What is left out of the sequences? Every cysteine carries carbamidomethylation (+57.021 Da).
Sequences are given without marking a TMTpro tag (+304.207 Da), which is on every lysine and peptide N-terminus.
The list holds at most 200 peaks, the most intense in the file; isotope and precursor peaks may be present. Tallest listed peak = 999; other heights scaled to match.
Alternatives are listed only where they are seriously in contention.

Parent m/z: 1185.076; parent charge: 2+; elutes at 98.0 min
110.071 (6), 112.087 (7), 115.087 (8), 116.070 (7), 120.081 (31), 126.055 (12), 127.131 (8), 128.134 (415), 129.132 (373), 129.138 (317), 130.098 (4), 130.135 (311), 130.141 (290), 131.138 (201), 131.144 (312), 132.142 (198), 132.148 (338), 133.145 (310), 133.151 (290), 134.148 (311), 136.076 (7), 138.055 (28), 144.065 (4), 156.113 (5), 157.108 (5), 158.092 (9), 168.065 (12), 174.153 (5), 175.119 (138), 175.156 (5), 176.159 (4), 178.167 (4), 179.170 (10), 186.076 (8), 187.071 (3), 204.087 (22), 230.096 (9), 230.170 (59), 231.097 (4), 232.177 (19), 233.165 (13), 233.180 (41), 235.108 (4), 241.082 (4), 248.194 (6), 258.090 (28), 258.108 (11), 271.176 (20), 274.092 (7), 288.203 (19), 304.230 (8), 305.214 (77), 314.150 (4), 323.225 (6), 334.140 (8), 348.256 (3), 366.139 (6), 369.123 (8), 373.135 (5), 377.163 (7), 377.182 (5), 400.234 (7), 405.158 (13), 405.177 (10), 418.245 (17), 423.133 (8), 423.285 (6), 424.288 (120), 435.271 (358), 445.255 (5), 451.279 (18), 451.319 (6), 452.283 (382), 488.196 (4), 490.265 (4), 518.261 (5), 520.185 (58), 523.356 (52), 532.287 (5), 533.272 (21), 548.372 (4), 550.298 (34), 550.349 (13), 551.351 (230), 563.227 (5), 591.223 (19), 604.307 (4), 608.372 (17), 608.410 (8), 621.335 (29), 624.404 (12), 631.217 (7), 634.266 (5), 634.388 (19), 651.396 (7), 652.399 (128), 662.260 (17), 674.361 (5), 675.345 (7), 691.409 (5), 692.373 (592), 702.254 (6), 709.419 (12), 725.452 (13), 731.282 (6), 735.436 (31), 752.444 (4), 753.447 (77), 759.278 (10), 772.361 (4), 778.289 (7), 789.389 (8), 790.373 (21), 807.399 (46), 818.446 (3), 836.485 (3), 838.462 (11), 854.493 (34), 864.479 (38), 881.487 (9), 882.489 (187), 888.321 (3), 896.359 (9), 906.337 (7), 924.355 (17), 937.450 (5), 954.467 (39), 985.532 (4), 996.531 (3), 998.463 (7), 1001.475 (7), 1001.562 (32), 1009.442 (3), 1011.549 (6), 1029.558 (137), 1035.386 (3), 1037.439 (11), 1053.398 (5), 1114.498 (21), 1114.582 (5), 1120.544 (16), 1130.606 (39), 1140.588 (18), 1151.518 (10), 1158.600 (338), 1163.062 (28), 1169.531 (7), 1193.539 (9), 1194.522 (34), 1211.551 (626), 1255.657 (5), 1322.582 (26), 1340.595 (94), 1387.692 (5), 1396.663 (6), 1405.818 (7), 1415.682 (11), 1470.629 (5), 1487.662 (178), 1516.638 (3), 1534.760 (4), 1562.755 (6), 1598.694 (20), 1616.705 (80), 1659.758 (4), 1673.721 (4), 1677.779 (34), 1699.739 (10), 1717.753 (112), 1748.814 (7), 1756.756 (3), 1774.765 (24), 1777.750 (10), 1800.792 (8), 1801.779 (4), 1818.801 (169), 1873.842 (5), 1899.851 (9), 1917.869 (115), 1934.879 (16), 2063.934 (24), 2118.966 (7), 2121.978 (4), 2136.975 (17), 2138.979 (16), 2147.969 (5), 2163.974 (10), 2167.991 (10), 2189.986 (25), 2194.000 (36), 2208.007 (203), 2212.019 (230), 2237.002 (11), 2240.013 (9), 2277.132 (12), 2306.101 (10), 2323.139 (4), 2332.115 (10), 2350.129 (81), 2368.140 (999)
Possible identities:
#1 FVTTEFEPCFDAADFIR, 99%
Modified residues: only the fixed ones
Monoisotopic mass: 2368.1370 Da
Share of listed intensity explained: 78%
Backbone bonds with an ion: 16 of 16
Identified fragments:
mz,ion
112.087,immonium R-NH3
120.081,immonium F
127.131,reporter ion
128.134,reporter ion
129.132,reporter ion
129.138,reporter ion
130.135,reporter ion
130.141,reporter ion
131.138,reporter ion
131.144,reporter ion
132.142,reporter ion
132.148,reporter ion
133.145,reporter ion
133.151,reporter ion
134.148,reporter ion
157.108,y1-H2O
158.092,y1-NH3
175.119,y1
187.071,int. DA
230.096,int. PC-CO
231.097,int. TE
258.090,int. PC
258.108,int. DAA
271.176,y2-NH3
288.203,y2
305.214,whole tag
334.140,int. FDA
373.135,int. DAAD
405.158,int. PCF
405.177,int. FDAA
418.245,y3-NH3
423.133,int. CFD
424.288,a1
435.271,y3
452.283,b1
520.185,int. PCFD
523.356,a2
532.287,y4-H2O
533.272,y4-NH3
550.298,y4
551.351,b2
591.223,int. PCFDA
604.307,y5-NH3
621.335,y5
624.404,a3
634.388,b3-H2O
652.399,b3
662.260,int. PCFDAA
674.361,y6-H2O
675.345,y6-NH3
692.373,y6
725.452,a4
735.436,b4-H2O
753.447,b4
789.389,y7-H2O
790.373,y7-NH3
807.399,y7
854.493,a5
864.479,b5-H2O
882.489,b5
937.450,y8-NH3
954.467,y8
1001.562,a6
1011.549,b6-H2O
1029.558,b6
1114.498,y9
1130.606,a7
1140.588,b7-H2O
1158.600,b7
1193.539,y10-H2O
1194.522,y10-NH3
1211.551,y10
1255.657,b8
1322.582,y11-H2O
1340.595,y11
1387.692,a9
1415.682,b9
1470.629,y12-NH3
1487.662,y12
1534.760,a10
1562.755,b10
1598.694,y13-H2O
1616.705,y13
1659.758,b11-H2O
1677.779,b11
1699.739,y14-H2O
1717.753,y14
1748.814,b12
1800.792,y15-H2O
1818.801,y15
1899.851,y16-H2O
1917.869,y16
1934.879,b14
2063.934,b15-H2O

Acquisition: The sample derives from Rattus norvegicus. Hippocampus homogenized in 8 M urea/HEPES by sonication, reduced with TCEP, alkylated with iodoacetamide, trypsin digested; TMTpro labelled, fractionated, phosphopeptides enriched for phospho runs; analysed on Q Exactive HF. The sample: material: hippocampus; time: aged (70 weeks old at start); tmt mix: ethanol gavage and water gavage rats; fraction: 24. Protease: trypsin. The data come from Q Exactive HF.